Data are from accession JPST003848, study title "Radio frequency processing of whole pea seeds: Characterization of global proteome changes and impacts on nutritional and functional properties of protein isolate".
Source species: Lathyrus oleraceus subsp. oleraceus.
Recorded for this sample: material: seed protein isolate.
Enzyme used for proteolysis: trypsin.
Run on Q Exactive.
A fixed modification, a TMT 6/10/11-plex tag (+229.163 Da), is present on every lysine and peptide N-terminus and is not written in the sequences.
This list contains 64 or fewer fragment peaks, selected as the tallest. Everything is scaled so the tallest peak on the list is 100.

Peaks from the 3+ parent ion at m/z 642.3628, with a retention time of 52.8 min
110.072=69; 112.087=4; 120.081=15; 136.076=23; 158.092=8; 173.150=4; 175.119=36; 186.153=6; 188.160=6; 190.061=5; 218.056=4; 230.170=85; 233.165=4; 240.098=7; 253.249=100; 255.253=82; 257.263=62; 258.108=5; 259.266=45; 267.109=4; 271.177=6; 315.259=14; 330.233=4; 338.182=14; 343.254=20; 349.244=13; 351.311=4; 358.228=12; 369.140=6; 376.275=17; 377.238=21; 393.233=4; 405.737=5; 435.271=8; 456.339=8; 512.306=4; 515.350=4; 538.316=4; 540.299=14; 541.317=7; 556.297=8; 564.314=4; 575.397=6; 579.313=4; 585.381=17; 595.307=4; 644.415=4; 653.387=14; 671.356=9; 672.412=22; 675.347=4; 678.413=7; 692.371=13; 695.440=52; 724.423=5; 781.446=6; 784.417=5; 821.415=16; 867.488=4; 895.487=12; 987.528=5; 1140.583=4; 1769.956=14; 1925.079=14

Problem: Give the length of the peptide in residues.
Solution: 12 residues long.

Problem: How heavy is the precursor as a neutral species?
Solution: With 1.00728 as the proton mass, (m/z − 1.00728) × 3 = 1924.067 Da.

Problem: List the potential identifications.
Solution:
1) LLESLSQDDYRK | firm, 99%

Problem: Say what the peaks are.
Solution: y1 (376.275); y3 (695.440); y4^2+ (405.737); y7 (1140.583); b1 (343.254); b2 (456.339); b3 (585.381); b4 (672.412); y2-NH3 (515.350); y3-NH3 (678.413); a1 (315.259); a4 (644.415); prec (1925.079); R-NH3 immonium (112.087); Y immonium (136.076); tag ion (230.170)

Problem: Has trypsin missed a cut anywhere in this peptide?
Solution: No cut occurred after R11, so the count is 1.